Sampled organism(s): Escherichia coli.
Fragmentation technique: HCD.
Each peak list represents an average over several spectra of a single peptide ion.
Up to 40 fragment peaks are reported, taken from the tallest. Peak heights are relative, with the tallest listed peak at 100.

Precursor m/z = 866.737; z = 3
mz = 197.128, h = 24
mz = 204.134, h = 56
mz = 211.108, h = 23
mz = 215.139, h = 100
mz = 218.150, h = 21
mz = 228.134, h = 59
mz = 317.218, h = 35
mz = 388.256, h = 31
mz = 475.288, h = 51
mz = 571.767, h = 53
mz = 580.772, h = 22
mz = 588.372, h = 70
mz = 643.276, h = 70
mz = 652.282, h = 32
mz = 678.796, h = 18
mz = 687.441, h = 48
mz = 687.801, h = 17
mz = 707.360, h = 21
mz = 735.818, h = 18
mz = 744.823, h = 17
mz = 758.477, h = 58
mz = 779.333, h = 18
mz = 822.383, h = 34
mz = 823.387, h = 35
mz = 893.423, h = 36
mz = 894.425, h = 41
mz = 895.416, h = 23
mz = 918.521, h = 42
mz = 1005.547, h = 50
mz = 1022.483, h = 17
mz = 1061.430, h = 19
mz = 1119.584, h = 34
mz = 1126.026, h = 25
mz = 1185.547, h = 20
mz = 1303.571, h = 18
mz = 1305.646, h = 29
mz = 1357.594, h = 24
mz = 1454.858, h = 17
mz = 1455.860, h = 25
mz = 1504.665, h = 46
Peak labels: y2 at 204.134, y3 at 317.218, y4 at 388.256, y5 at 475.288, y6 at 588.372, y7 at 687.441, y8 at 758.477, y10 at 1005.547, y11 at 1119.584, y13 at 1305.646, a2 at 215.139
Assignment: EIGYVHSDM[+57.0215]GFDANSC[+57.0215]AVLSAIGK (prob. 0.40); alternatively EIGYVH[+57.0215]SDMGFDANSC[+57.0215]AVLSAIGK (prob. 0.25); alternatively [+57.0215]-EIGYVHSDMGFDANSC[+57.0215]AVLSAIGK (prob. 0.15)
The peaks do not settle the modification site.